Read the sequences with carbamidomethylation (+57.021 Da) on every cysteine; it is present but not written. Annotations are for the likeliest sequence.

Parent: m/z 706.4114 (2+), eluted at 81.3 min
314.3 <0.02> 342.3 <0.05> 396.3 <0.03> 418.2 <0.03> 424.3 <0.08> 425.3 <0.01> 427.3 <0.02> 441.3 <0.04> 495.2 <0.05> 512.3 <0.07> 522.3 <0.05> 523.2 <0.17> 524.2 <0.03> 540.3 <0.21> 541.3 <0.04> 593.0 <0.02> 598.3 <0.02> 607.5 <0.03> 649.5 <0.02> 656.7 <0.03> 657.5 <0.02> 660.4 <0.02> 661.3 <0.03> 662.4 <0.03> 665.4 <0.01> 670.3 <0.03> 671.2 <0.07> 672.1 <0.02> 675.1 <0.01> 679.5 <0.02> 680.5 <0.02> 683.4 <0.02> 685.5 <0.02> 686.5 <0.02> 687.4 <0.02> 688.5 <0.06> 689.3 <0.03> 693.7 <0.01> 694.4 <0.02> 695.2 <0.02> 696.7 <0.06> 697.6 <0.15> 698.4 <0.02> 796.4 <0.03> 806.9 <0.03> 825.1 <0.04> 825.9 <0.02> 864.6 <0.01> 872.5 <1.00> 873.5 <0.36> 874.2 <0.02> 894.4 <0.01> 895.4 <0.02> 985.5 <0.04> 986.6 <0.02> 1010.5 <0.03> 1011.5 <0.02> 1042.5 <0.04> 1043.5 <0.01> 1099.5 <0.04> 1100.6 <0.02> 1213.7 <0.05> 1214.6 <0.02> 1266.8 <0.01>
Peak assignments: [(872.5, "y8"), (985.5, "y9 +I"), (1042.5, "y10 +G"), (1099.5, "y11 +G"), (1213.7, "y12 +N"), (607.5, "y12++"), (540.3, "b6"), (522.3, "b6-H2O"), (523.2, "b6-NH3"), (342.3, "a4"), (512.3, "a6"), (697.6, "p-H2O++"), (524.2, "b6-NH3 iso1"), (541.3, "b6 iso1"), (873.5, "y8 iso1"), (986.6, "y9 iso1"), (1043.5, "y10 iso1"), (1100.6, "y11 iso1"), (1214.6, "y12 iso1")]
Proposed peptide: VVNGGIPETTALLK
Confidence in the match: strong
Next best: nothing close
Mods: none | Monoisotopic mass: 1410.8082 Da | Share of listed intensity explained: 67% | Bond coverage: 5 of 13 | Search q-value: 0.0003 | Measured neutral mass: 1410.808 Da | Residues the ladder does not order: P7-K14

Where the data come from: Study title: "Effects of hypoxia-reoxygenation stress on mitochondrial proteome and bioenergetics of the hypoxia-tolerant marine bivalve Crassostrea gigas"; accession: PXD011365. Species sampled: Magallana gigas. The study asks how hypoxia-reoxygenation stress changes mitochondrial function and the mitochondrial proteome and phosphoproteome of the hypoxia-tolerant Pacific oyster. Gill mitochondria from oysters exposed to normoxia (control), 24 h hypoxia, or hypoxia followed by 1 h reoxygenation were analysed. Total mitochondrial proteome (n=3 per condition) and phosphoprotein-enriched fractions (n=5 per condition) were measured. Sample conditions: material: gill mitochondria; extract: phosphoprotein-enriched mitochondrial proteins. The protein sample was treated with trypsin for digestion. Spectra were acquired by CID fragmentation. Expect fragment mass errors of up to 0.5 m/z.